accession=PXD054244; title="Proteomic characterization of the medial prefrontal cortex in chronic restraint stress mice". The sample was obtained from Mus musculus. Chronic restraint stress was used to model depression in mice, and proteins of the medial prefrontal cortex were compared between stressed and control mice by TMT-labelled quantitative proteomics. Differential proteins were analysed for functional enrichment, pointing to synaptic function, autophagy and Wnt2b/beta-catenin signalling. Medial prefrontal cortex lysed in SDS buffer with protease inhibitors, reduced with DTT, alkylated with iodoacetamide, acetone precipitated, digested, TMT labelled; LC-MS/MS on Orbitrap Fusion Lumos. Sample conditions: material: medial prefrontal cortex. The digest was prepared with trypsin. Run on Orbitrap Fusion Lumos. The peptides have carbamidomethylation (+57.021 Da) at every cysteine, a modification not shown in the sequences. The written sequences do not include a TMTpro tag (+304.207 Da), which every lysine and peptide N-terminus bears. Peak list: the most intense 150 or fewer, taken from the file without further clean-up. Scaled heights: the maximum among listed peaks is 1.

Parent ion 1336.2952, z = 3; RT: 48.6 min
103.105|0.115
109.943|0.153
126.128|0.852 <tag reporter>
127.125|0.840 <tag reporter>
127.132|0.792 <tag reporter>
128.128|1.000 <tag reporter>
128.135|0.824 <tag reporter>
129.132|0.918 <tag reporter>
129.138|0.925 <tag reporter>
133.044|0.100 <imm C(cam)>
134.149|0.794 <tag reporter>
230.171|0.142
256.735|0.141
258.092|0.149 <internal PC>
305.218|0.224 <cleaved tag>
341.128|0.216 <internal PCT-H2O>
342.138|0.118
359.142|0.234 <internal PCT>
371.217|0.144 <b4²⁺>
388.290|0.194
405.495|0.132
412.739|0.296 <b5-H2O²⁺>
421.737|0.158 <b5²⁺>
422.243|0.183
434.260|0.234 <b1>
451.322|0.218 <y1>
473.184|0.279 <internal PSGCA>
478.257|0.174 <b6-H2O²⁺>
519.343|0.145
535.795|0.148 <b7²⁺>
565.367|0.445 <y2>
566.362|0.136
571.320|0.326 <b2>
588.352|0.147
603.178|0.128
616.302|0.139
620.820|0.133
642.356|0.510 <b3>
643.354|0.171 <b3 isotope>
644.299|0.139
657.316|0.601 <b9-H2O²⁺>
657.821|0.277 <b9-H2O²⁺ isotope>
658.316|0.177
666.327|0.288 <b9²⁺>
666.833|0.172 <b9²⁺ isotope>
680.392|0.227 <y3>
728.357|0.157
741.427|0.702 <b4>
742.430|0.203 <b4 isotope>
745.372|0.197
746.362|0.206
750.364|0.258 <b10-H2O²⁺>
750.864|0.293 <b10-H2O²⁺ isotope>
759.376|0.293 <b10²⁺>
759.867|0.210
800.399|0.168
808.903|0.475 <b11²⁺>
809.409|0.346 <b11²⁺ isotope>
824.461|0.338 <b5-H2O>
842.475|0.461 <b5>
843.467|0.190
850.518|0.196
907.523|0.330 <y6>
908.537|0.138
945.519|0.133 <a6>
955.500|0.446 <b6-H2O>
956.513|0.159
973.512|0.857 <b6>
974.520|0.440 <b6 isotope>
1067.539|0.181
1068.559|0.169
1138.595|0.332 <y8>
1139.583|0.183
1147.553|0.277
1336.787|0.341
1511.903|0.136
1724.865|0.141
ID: EHAVTMPCTWVMACAYAPSGCAIACGGLDNK [confident]
Modifications: only the fixed ones
Formula: C158[13C]14H270N42[15N]4O51S6
Calculated mass: 4005.8623 Da
Precursor mass error: +0.4 ppm
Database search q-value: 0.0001
Source protein: Guanine nucleotide-binding protein subunit beta-5 (Gnb5, P62881)
Order taken from the database: C8-T9, M12-I23, A24-C25, G26-L28